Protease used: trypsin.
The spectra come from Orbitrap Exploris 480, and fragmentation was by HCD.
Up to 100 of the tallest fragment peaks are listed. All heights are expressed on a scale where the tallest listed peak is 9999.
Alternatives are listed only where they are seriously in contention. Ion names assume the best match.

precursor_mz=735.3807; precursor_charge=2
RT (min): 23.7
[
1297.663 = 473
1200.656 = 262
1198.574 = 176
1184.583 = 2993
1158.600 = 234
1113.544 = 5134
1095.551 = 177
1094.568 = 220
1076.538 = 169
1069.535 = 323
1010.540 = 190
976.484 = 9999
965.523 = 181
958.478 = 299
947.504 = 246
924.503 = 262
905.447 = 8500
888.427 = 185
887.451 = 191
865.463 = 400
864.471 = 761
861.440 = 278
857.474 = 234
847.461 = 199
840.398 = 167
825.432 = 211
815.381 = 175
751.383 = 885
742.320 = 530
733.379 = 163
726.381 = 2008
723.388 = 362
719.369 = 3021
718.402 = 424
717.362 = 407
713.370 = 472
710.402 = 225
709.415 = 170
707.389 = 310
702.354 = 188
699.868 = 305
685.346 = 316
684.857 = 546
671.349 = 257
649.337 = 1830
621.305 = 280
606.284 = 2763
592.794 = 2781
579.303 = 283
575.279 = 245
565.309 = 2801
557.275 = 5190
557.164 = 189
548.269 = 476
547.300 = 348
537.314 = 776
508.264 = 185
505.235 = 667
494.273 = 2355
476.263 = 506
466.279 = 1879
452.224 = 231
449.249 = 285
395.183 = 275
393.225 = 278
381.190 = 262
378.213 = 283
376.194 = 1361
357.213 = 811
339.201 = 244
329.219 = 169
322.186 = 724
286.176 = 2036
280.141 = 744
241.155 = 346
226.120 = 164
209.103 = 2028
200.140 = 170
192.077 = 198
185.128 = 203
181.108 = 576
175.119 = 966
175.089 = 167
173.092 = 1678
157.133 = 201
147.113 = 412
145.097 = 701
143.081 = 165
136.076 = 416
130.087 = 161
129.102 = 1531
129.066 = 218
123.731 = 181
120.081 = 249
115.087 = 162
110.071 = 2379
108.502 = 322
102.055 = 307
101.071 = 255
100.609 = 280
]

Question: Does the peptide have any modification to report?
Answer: No, nothing to report.

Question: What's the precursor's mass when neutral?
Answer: Computed: 1468.747 Da. Method: (m/z − 1.00728) × 2.

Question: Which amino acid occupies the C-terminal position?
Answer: It is arginine (R).

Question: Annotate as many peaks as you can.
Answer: y1 at 175.119 | y4 at 376.194 | y5 at 505.235 | y6 at 606.284 | y7 at 719.369 | y8 at 905.447 | y9 at 976.484 | y10 at 1113.544 | y10 2+ at 557.275 | y11 at 1184.583 | y11 2+ at 592.794 | y12 at 1297.663 | y12 2+ at 649.337 | y13 2+ at 684.857 | b2 at 173.092 | b3 at 286.176 | b4 at 357.213 | b5 at 494.273 | b6 at 565.309 | b7 at 751.383 | b8 at 864.471 | b9 at 965.523 | b10 at 1094.568 | y8-NH3 at 888.427 | y9-H2O at 958.478 | y10-H2O 2+ at 548.269 | b4-H2O at 339.201 | b5-H2O at 476.263 | b6-H2O at 547.300 | b7-H2O at 733.379 | b9-H2O at 947.504 | a2 at 145.097 | a4 at 329.219 | a5 at 466.279 | a6 at 537.314 | AI-CO internal at 157.133 | AH-CO internal at 181.108 | AI internal at 185.128 | AH internal at 209.103 | AHA internal at 280.141 | IAH internal at 322.186 | AIAH internal at 393.225 | HAW internal at 395.183 | HAWL internal at 508.264 | Imm-E at 102.055 | Imm-H at 110.071

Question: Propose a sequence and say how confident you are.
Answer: TAIAHAWLTEGSGR (confidence 99%)